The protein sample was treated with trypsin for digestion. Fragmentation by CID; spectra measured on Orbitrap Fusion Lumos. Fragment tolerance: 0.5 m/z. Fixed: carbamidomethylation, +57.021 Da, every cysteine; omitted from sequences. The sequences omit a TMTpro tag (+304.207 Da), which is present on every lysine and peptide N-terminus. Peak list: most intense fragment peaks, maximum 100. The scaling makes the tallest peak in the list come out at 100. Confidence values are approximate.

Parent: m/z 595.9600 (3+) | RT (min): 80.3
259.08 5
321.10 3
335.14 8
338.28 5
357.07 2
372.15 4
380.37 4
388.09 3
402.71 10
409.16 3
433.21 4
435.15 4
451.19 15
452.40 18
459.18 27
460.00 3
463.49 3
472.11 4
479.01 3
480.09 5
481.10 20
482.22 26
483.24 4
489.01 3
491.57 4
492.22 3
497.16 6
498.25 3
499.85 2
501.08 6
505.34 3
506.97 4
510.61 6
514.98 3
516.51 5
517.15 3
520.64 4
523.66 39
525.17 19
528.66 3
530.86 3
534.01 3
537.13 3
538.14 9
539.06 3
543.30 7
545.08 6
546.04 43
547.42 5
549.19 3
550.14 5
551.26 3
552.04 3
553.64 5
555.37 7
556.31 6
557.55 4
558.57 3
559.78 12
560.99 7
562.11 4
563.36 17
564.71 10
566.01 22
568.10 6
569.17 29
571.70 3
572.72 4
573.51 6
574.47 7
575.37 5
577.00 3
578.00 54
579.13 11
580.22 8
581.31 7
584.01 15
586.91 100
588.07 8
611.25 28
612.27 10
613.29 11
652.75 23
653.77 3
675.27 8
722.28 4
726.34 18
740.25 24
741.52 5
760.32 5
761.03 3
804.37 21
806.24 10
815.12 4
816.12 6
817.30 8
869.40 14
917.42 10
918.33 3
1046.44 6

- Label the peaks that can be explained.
  335.14 (y2 +CR); 482.22 (y3 +F); 611.25 (y4 +E); 740.25 (y5 +E); 869.40 (y6 +E); 435.15 (y6^2+); 433.21 (b1 +Q); 804.37 (b4 +LEE); 402.71 (b4^2+); 917.42 (b5 +L); 459.18 (b5^2+); 1046.44 (b6 +E); 523.66 (b6^2+); 652.75 (b8^2+ +EE); 726.34 (b9^2+ +F); 806.24 (b10^2+ +C); 483.24 (y3 M+1); 612.27 (y4 M+1); 918.33 (b5 M+1)

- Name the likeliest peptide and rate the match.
  QLEELEEEFCR, firm

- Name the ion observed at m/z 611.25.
  Assignment for m/z 611.25: y4, i.e. the last 4 residues (EFCR), charge 1+.

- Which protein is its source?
  Rho guanine nucleotide exchange factor 1 (ARHGEF1, Q92888), residues 883 to 893.